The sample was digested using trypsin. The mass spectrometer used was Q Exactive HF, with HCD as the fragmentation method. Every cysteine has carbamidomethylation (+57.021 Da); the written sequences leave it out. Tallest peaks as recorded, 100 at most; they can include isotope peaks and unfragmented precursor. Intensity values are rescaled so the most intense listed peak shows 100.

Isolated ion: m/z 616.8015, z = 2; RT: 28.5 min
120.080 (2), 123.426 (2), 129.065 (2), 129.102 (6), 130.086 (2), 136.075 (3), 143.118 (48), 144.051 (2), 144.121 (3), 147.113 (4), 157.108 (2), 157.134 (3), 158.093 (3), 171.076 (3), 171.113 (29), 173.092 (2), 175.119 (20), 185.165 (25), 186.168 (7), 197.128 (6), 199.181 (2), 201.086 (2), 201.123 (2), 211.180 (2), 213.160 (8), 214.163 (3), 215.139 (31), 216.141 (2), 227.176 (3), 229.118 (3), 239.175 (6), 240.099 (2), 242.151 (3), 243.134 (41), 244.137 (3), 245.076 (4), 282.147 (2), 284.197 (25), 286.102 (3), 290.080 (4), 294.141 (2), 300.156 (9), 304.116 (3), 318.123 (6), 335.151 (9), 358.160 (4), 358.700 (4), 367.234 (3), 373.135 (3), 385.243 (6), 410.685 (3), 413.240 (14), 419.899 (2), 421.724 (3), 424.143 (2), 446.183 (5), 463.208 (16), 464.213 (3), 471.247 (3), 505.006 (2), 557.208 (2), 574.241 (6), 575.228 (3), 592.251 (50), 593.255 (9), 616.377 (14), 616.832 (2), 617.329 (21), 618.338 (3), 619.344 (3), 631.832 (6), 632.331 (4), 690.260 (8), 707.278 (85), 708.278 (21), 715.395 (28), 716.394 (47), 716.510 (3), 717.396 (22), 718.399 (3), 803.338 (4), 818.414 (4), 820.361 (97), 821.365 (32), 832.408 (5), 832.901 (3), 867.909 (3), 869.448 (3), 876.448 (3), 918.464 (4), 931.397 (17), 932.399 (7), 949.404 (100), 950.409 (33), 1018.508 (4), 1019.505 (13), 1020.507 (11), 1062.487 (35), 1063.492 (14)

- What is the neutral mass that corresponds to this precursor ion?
  A neutral mass of 1231.588 Da follows from (m/z − 1.00728) × 2.

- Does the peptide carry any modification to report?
  No, nothing to report.

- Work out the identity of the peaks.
  143.118,a2
144.121,a2 isotope
157.108,y1-H2O
158.093,y1-NH3
171.113,b2
175.119,y1
199.181,internal-II-CO
201.123,internal-ID-CO
215.139,internal-IE-CO
216.141,internal-IE-CO isotope
227.176,internal-II
229.118,internal-ID
243.134,internal-IE
244.137,internal-IE isotope
245.076,internal-DE
284.197,b3
318.123,y2-NH3
335.151,y2
358.160,internal-EID
373.135,internal-DEQ
385.243,a4
410.685,y6++
413.240,b4
446.183,y3-NH3
463.208,y3
464.213,y3 isotope
471.247,internal-IEID
574.241,y4-H2O
575.228,y4-NH3
592.251,y4
593.255,y4 isotope
707.278,y5
708.278,y5 isotope
803.338,y6-NH3
820.361,y6
821.365,y6 isotope
931.397,y7-H2O
932.399,y7-H2O isotope
949.404,y7
950.409,y7 isotope
1062.487,y8
1063.492,y8 isotope

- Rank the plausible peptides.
  - GIIEIDEQCR: 0.99

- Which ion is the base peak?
  m/z 949.404 corresponds to y7, i.e. the last 7 residues (EIDEQCR), charge 1+.

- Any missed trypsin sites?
  No missed cleavages.

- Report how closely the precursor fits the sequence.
  Compared with the calculated m/z (616.8006), the error amounts to +1.4 ppm.